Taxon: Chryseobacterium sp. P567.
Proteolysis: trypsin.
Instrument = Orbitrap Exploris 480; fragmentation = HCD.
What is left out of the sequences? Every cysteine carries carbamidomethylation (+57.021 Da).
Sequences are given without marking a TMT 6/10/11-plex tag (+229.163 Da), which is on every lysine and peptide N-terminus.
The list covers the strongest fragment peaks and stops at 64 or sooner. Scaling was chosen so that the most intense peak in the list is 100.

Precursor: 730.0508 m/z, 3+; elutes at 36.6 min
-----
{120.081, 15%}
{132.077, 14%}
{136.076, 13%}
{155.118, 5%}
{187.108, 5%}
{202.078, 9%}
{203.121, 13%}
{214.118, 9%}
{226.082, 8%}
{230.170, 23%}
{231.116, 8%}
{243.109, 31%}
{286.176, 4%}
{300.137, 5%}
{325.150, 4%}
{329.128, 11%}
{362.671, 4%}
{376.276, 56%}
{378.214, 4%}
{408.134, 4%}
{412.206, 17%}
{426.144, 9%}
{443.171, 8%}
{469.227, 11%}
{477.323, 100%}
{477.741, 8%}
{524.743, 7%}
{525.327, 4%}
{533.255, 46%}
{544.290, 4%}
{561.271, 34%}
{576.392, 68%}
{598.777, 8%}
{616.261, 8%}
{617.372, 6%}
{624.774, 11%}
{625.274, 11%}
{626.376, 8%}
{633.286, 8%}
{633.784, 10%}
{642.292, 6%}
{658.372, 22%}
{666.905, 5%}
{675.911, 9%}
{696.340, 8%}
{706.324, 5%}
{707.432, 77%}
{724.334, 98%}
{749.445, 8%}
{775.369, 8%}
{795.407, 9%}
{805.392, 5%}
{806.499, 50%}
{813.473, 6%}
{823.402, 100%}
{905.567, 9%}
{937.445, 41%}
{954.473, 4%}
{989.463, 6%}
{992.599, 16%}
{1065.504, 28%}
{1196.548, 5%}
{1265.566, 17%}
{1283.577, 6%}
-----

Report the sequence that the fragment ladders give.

The neutral mass of the precursor (m/z 730.0508, 3+) is 2187.131 Da.

y ladder as read from the C-terminus, with water plus a proton (19.018) as the base:
y1 376.276: +357.258 = K(+229.16)
y2 477.323: +101.047 = T
y3 576.392: +99.069 = V
y4 707.432: +131.040 = M
y5 806.499: +99.067 = V
y6 905.567: +99.068 = V
y7 992.599: +87.032 = S
From the end of the y ladder to the whole peptide (MH+): 1195.54 = an unread stretch

b ladder as read from the N-terminus, with a proton (1.007) as the base:
b(n) 561.271: +560.264 = an unread stretch
b(n) 724.334: +163.063 = Y
b(n) 823.402: +99.068 = V
b(n) 937.445: +114.043 = N
b(n) 1065.504: +128.059 = Q
b(n) 1196.548: +131.044 = M
b(n) 1283.577: +87.029 = S

These singly charged ions give only part of the sequence: {560.264}YVNQMSVVMVTK.

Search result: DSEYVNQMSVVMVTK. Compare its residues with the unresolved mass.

[TMT6plex]-DSE accounts for the 560.264 gap (calc. 560.264).
The whole peptide comes to 2187.132 Da, against 2187.131 measured.

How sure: confident, 99%
Annotated peaks: y2+ (477.323), b5+ (823.402), b4+ (724.334), y4+ (707.432), y3+ (576.392), y1+ (376.276), y5+ (806.499), b6+ (937.445), b3+ (561.271), internal NQ (243.109), b7+ (1065.504), cleaved tag (230.170), b9-H2O+ (1265.566), y7+ (992.599), internal VM-CO (203.121), Y immonium (136.076), y6+ (905.567), a5+ (795.407), internal VN (214.118), internal VM (231.116), a4+ (696.340), b9+ (1283.577), internal SV (187.108), b5-H2O+ (805.392), b8+ (1196.548), b4-H2O+ (706.324), internal SVV (286.176)